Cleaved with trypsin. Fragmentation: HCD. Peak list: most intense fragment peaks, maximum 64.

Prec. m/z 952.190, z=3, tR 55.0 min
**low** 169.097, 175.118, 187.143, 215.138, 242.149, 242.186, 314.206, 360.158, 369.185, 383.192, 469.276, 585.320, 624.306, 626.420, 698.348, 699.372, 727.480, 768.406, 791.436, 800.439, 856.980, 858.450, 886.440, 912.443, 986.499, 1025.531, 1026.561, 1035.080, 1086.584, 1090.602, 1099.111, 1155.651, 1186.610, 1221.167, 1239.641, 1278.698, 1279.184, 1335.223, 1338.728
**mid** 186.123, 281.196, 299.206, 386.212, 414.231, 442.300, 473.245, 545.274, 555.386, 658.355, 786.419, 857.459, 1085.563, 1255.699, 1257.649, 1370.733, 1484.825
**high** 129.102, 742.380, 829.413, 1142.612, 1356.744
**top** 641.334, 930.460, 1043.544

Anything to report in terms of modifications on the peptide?
None.

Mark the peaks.
y(1) at 175.12, y(3) at 386.21, y(4) at 473.25, y(6) at 641.33, y(7) at 742.38, y(8) at 829.41, y(9) at 930.46, y(10) at 1043.54, y(11) at 1142.61, y(12) at 1255.70, y(13) at 1356.74, y(14) at 1484.83, y(20) 2+ at 1035.08, y(21) 2+ at 1099.11, y(22) 2+ at 1155.65, y(23) 2+ at 1221.17, y(25) 2+ at 1335.22, b(2) at 186.12, b(3) at 299.21, b(4) at 414.23, b(5) at 545.27, b(6) at 658.36, b(7) at 786.42, b(8) at 857.46, b(9) at 986.50, b(10) at 1085.56, b(11) at 1186.61, b(12) at 1257.65, b(13) at 1370.73, b(15) 2+ at 800.44, b(16) 2+ at 856.98, y(3)-NH3 at 369.19, y(6)-NH3 at 624.31, y(9)-H2O at 912.44, y(10)-H2O at 1025.53, y(13)-H2O at 1338.73, y(20)-NH3 2+ at 1026.56, y(21)-NH3 2+ at 1090.60, b(2)-NH3 at 169.10, b(3)-H2O at 281.20, b(7)-H2O at 768.41, b(12)-H2O at 1239.64, b(15)-H2O 2+ at 791.44, TL-CO internal at 187.14, TL internal at 215.14, LQ internal at 242.15, KI internal at 242.19, TLV internal at 314.21, IDM internal at 360.16, KTLV internal at 442.30

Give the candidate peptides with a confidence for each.
GKIDMLQAEVTALKTLVITSTPASPNR
How sure: very high, 99%